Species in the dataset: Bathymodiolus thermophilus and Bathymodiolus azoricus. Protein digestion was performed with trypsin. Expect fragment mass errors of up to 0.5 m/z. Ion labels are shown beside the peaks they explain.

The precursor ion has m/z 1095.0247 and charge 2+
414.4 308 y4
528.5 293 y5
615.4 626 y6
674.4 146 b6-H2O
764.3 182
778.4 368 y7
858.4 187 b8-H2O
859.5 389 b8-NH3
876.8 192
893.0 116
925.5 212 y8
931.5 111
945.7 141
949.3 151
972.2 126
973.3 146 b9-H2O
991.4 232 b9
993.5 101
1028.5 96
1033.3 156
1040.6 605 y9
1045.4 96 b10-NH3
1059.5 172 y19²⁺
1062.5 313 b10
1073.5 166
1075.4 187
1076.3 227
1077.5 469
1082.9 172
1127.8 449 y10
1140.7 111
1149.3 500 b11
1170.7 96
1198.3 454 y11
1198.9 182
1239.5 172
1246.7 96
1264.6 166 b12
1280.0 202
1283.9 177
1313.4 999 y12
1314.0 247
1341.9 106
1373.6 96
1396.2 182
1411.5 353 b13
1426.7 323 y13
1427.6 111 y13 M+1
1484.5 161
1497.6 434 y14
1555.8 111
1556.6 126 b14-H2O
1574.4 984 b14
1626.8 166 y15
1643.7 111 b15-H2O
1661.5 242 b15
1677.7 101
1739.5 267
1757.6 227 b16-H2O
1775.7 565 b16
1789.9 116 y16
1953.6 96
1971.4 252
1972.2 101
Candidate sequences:
1. ANTLYEAIDASDFYSNPVAK, 99%
Calculated monoisotopic mass: 2188.0324 Da; Intensity explained: 66%; Observed mass: 2188.035 Da; Order not shown by the fragments: N2-L4, P17-K20